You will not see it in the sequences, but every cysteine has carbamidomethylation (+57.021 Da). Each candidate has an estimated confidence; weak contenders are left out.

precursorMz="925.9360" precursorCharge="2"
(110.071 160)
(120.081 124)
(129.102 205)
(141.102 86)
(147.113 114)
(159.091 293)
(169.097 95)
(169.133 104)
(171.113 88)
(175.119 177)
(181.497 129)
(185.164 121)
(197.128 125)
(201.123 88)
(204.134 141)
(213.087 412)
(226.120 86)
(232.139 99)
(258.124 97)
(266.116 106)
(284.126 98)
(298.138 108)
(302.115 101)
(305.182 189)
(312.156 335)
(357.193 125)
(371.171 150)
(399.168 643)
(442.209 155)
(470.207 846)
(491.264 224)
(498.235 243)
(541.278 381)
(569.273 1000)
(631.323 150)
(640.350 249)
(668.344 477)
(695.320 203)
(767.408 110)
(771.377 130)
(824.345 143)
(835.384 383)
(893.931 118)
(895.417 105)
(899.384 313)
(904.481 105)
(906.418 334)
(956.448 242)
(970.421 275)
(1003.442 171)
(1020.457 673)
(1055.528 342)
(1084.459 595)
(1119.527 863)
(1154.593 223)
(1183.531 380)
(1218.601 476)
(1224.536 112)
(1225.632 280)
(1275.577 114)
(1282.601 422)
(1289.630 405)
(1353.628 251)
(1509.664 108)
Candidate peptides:
  VPDWAVVNAGM[+15.9949]GM[+15.9949]WTGK | confident
Modified residues: oxidation on M11 and oxidation on M13
Molecular formula: C82H123N21O24S2
Theoretical neutral mass: 1849.8491 Da
Share of listed intensity explained: 73%
Bonds covered: 13 of 16
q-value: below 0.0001
Organism: Toxoplasma gondii
Neutral mass: 1849.857 Da
Order not fixed by the main ion series: V1-P2, G10-M11, G12-M13
Fragment annotation:
y1-H2O	129.102
y1	147.113
W immonium	159.091
a2	169.133
b2	197.128
y2	204.134
y3	305.182
b3	312.156
internal WAV	357.193
internal PDW	399.168
internal PDWA	470.207
y4	491.264
b4	498.235
a5	541.278
b5	569.273
y6-CH4SO	631.323
a6	640.350
b6	668.344
y6	695.320
b7	767.408
y7-H2O	824.345
y8-CH4SO	835.384
precursor-CH4SO++	893.931
y8	899.384
y9-CH4SO	906.418
y9	970.421
y10-CH4SO	1020.457
y10	1084.459
y11-CH4SO	1119.527
y11	1183.531
y12-CH4SO	1218.601
y12	1282.601
y13-CH4SO	1289.630
y13	1353.628

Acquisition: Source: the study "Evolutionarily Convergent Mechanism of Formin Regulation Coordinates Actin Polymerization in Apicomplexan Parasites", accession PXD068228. This one is from Toxoplasma gondii ME49. The sample: strain: ME49; extract: in-gel tryptic digest. For digestion, trypsin was used. Measured on Orbitrap Eclipse.